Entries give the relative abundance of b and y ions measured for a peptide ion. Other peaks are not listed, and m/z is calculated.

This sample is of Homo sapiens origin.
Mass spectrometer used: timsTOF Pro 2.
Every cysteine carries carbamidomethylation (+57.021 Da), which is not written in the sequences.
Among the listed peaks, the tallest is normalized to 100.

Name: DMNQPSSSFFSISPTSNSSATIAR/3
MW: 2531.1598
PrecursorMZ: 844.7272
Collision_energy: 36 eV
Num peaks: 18
361.118 49 b3
489.176 14 b4
531.325 41 y5
552.786 100 y11 2+
596.302 89 y12 2+
618.357 37 y6
652.844 54 y13 2+
696.360 48 y14 2+
705.389 28 y7
760.293 66 b7
847.325 22 b8
1007.512 51 y10
1022.503 44 y20 2+
1104.564 52 y11
1141.462 10 b10
1191.596 29 y12
1228.494 5 b11
1341.578 18 b12

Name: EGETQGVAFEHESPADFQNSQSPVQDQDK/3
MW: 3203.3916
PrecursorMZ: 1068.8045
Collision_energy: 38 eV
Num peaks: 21
390.198 17 y3
458.722 58 y8 2+
505.225 100 y4
545.220 32 b5
602.242 64 b6
623.289 70 y11 2+
633.284 31 y5
687.318 45 y12 2+
701.299 32 b13 2+
701.310 38 b7
760.852 44 y13 2+
772.347 48 b8
829.405 27 y7
902.411 34 y16 2+
916.437 43 y8
980.421 47 b18 2+
1048.458 32 b10
1131.528 36 y10
1252.552 41 y22 2+
1330.597 21 y24 2+
1350.594 38 b25 2+

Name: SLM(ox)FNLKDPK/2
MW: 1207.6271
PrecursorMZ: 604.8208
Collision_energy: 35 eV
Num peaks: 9
244.166 53 y2
359.193 63 y3
600.372 6 y5
609.270 100 b5
714.414 48 y6
722.354 54 b6
861.483 59 y7
965.476 78 b8
1008.518 53 y8

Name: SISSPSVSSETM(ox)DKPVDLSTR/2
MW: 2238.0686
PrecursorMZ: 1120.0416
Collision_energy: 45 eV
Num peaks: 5
476.283 77 y4
591.310 56 y5
787.431 100 y7
915.526 80 y8
1030.553 55 y9

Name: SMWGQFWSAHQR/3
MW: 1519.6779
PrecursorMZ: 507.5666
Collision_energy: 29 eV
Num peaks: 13
405.159 79 b3
440.236 37 y3
466.230 99 y7 2+
511.274 78 y4
530.260 5 y8 2+
558.770 89 y9 2+
598.306 46 y5
651.810 100 y10 2+
784.385 74 y6
923.387 50 b7
931.453 59 y7
1059.512 47 y8
1116.533 35 y9

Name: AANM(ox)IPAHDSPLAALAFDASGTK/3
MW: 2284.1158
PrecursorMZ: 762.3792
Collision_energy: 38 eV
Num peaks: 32
305.182 33 y3
363.177 49 y7 2+
392.214 30 y4
404.160 34 b4
455.237 56 y9 2+
463.251 46 y5
469.213 22 b9 2+
512.729 49 b10 2+
517.244 86 b5
561.256 100 b11 2+
578.278 32 y6
617.798 50 b12 2+
631.343 40 y13 2+
653.316 83 b13 2+
674.859 35 y14 2+
688.835 58 b14 2+
725.346 48 y7
780.896 60 b16 2+
796.384 75 y8
800.902 47 y16 2+
822.393 21 b8
854.430 28 b17 2+
884.947 37 y18 2+
909.468 49 y9
941.489 48 y19 2+
980.505 50 y10
1015.007 52 y20 2+
1024.452 42 b10
1051.542 43 y11
1234.589 30 b12
1261.679 34 y13
1376.663 32 b14

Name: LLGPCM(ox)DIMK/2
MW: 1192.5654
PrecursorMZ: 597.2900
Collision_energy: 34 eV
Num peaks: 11
278.153 81 y2
284.197 36 b3
391.237 30 y3
506.264 23 y4
653.300 44 y5
803.343 19 b7
813.330 39 y6
910.383 39 y7
916.427 20 b8
967.405 100 y8
1080.489 31 y9